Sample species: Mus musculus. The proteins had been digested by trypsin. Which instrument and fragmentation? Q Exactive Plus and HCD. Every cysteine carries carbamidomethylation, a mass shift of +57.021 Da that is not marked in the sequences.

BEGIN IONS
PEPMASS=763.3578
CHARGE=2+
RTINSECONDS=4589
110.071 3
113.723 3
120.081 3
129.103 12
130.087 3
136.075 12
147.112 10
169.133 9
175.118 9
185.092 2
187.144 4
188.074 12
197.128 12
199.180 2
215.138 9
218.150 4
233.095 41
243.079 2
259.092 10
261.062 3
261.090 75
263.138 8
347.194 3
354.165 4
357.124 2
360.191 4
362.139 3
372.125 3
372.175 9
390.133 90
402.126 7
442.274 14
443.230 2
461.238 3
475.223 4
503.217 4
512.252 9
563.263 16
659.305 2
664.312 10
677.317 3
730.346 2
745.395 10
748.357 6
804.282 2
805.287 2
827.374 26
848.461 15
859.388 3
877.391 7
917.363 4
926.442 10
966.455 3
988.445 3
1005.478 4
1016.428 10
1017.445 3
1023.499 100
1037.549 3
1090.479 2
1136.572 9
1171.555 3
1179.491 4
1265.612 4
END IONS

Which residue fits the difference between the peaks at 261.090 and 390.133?
The step is 129.043; glutamate (E) has residue mass 129.043 and matches it.

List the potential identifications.
* MEELPVYTSEAEK (0.99)

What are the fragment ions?
147.112 → y1
347.194 → y3
563.263 → y5
664.312 → y6
827.374 → y7
926.442 → y8
1023.499 → y9
512.252 → y9(2+)
1136.572 → y10
1265.612 → y11
261.090 → b2
390.133 → b3
503.217 → b4
129.103 → y1-18
130.087 → y1-17
1005.478 → y9-18
243.079 → b2-18
372.125 → b3-18
233.095 → a2
362.139 → a3
475.223 → a4
169.133 → internal-PV-28
197.128 → internal-PV
259.092 → internal-EE
263.138 → internal-VY
354.165 → internal-EEL-18
360.191 → internal-PVY
372.175 → internal-EEL
461.238 → internal-PVYT
677.317 → internal-PVYTSE
136.075 → Y immonium